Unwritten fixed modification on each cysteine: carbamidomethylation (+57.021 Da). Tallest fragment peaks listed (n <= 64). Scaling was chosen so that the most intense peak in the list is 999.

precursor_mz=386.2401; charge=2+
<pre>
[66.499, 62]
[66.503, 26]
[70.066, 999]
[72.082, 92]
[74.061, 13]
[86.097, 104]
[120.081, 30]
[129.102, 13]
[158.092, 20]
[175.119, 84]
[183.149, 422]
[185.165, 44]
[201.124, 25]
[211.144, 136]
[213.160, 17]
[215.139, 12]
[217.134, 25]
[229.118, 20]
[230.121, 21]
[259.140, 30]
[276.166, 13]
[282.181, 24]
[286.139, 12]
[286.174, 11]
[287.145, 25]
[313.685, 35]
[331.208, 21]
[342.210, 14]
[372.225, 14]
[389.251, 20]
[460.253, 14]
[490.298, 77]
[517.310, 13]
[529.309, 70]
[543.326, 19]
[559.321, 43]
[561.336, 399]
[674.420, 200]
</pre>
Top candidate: PLATLTR
Probability: 90%
Mods: none; Formula: C34H62N10O10; Error: +0.8 ppm; Explained intensity: 81%; Bond coverage: 6 of 6; Precursor neutral mass: 770.466 Da; Residues the ladder does not order: none
Ion assignments: {"y1 +R": 175.12, "y2 +T": 276.17, "y3 +L": 389.25, "y4 +T": 490.30, "y5 +A": 561.34, "y6 +L": 674.42, "b2 +PL": 211.14, "b3 +A": 282.18, "y1-NH3": 158.09, "y2-NH3": 259.14, "y3-NH3": 372.23, "y5-H2O": 543.33, "a2": 183.15, "int(TL)": 215.14, "int(LAT)": 286.17, "immonium P": 70.07, "immonium T": 74.06, "immonium L/I": 86.10}

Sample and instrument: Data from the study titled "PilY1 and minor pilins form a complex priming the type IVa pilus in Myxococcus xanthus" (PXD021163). Organism of origin: Myxococcus xanthus DK 1622. The protein sample was treated with trypsin for digestion. Run on Q Exactive.